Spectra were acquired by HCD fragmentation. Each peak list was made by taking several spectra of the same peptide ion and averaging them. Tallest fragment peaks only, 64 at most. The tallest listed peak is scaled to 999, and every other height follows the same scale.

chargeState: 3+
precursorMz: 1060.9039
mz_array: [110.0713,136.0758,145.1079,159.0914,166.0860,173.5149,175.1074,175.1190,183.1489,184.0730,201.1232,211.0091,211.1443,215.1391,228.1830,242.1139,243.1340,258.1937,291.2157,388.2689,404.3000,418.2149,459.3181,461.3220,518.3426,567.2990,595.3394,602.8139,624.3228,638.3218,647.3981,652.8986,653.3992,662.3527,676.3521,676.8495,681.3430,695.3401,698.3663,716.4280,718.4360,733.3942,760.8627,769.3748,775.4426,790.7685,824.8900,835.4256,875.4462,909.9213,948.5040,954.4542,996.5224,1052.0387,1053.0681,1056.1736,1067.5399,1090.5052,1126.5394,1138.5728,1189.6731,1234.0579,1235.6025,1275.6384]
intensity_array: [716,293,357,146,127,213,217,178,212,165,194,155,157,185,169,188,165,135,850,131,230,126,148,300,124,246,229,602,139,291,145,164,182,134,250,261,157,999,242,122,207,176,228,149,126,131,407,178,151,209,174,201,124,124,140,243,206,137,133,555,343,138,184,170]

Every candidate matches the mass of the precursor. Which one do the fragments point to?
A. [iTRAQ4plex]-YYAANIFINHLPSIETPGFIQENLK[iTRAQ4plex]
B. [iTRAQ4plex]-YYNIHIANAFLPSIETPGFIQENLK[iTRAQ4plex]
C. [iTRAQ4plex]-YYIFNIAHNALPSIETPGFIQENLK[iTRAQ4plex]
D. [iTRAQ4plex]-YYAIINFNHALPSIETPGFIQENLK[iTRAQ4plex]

Best fit: B
b and y ions matched in the spectrum: 9 for A, 14 for B, 9 for C and 9 for D.

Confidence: confident, 99%
Fragment assignments:
y1	291.22
y2	404.30
y3	518.34
y5	775.44
y9	1189.67
y9++	595.34
b4	698.37
b5	835.43
b5++	418.21
b6	948.50
b8++	567.30
b9++	602.81
b10++	676.35
b16++	996.52
b4-NH3	681.34
b19-NH3++	1138.57
H immonium	110.07
Y immonium	136.08
whole tag	145.11
b10++ isotope	676.85